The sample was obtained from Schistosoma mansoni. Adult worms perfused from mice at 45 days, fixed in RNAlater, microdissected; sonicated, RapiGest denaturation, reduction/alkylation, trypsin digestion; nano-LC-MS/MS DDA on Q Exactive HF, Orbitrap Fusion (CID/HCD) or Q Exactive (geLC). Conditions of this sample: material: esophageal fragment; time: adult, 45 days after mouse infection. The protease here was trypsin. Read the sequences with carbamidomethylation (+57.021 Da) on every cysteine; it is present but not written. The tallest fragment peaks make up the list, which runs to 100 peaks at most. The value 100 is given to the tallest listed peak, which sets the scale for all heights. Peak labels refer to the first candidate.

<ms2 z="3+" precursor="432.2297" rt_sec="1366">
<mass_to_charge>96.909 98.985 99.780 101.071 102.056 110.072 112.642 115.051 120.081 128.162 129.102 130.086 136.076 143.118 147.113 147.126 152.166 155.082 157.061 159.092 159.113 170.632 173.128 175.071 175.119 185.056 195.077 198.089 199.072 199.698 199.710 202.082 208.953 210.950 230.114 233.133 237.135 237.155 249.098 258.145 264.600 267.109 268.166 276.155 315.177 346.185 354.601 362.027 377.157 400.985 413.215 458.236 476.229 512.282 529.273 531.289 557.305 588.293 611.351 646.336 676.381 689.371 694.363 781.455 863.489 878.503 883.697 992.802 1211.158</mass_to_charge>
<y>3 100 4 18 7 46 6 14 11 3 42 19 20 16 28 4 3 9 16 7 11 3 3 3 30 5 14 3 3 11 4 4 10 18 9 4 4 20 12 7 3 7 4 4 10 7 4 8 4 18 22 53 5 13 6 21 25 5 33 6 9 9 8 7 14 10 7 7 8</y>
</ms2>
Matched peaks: 147.113 is y1 +K | 276.155 is y2 +E | 413.215 is y3 +H | 512.282 is y4 +V | 611.351 is y5 +V | 781.455 is y7 +GI | 878.503 is y8 +P | 202.082 is b2 +SN | 129.102 is y1-H2O | 130.086 is y1-NH3 | 258.145 is y2-H2O | 185.056 is b2-NH3 | 268.166 is internal-PGI | 101.071 is immonium Q | 102.056 is immonium E | 110.072 is immonium H
Sequence: SNQSPGIVVHEK (confidence 99%)
Modified residues: none
Molecular formula: C55H91N17O19
Precursor error: -0.3 ppm
Matched intensity: 30%
Cleavages seen: 8 of 11
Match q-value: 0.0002
Protein: type I protein arginine methyltransferase (A0A5K4FBJ5)
Observed mass: 1293.667 Da
Order taken from the database: S1-N2, Q3-S4, G6-I7